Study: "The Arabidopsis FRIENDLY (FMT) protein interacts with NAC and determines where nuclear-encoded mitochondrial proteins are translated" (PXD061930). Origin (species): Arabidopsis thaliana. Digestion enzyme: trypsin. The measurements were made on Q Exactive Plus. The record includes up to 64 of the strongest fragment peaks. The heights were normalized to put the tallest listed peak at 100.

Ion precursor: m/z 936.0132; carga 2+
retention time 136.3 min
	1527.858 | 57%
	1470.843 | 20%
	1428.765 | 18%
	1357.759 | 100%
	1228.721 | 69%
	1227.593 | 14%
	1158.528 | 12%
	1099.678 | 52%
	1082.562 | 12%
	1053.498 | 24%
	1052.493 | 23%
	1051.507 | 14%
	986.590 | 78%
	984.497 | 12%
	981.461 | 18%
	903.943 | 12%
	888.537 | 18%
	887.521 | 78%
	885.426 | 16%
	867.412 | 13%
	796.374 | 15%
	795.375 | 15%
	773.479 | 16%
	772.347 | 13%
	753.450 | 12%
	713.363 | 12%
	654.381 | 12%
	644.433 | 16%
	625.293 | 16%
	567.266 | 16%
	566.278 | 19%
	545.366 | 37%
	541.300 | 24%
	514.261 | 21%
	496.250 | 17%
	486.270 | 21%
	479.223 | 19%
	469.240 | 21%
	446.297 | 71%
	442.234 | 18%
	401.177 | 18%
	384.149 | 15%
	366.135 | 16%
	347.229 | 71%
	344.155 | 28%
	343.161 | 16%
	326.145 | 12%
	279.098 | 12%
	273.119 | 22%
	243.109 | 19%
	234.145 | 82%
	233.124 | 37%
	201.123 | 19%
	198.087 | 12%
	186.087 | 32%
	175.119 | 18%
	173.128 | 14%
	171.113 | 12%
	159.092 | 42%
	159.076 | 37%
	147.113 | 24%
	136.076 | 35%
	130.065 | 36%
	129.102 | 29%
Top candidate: ASGQGLEELVNEVVVISK (almost certain, 99%)
Theoretical neutral mass: 1870.0048 Da | Precursor mass error: +3.8 ppm | Bond coverage: 15 of 17 | Order not shown by the fragments: A1-S2, G3-Q4
Matched peaks: 129.102 (y1-H2O) | 147.113 (y1) | 159.076 (b2) | 171.113 (internal-GL) | 173.128 (internal-IS-CO) | 186.087 (internal-GQ) | 198.087 (b3-H2O) | 201.123 (internal-IS) | 234.145 (y2) | 243.109 (internal-GQG) | 273.119 (internal-SGQ) | 326.145 (b4-H2O) | 343.161 (internal-VNE) | 344.155 (b4) | 347.229 (y3) | 384.149 (b5-NH3) | 401.177 (b5) | 446.297 (y4) | 486.270 (a6) | 496.250 (b6-H2O) | 514.261 (b6) | 545.366 (y5) | 625.293 (b7-H2O) | 644.433 (y6) | 772.347 (b8) | 773.479 (y7) | 867.412 (b9-H2O) | 885.426 (b9) | 887.521 (y8) | 984.497 (b10) | 986.590 (y9) | 1099.678 (y10) | 1227.593 (b12) | 1228.721 (y11) | 1357.759 (y12) | 1470.843 (y13) | 1527.858 (y14)